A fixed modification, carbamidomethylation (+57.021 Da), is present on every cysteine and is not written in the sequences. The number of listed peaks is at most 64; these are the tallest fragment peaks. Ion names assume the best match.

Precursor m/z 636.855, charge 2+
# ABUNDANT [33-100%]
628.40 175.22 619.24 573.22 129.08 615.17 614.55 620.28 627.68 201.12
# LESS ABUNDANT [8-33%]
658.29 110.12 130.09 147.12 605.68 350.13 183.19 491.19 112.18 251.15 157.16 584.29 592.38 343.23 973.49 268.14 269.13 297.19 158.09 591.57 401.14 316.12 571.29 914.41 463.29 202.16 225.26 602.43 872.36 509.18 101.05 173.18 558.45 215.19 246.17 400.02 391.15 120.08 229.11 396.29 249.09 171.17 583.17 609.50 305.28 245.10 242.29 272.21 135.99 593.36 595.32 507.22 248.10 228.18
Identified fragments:
y1 +R 175.22
y2 +A 246.17
y6 615.17
y8++ +AD 401.14
b6 658.29
b9 +NAA 914.41
y1-H2O 157.16
y2-H2O 228.18
y2-NH3 229.11
a1 129.08
a2 242.29
a3 343.23
precursor-H2O++ 627.68
Shortlist: {"RITTADNAAIAR": "99%"}
Molecular formula: C52H93N19O18
Calculated monoisotopic mass: 1271.6946 Da
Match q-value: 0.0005
Precursor neutral mass: 1271.695 Da

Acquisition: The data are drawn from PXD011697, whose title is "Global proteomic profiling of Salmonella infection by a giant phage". Source organism: Salmonella phage SPN3US. Experimental condition: material: cells; medium: M9CA medium with glucose. The protease used was trypsin. Measurements were performed with Orbitrap Fusion Lumos as the instrument. Low-resolution MS/MS; allow 0.5 m/z on fragment masses.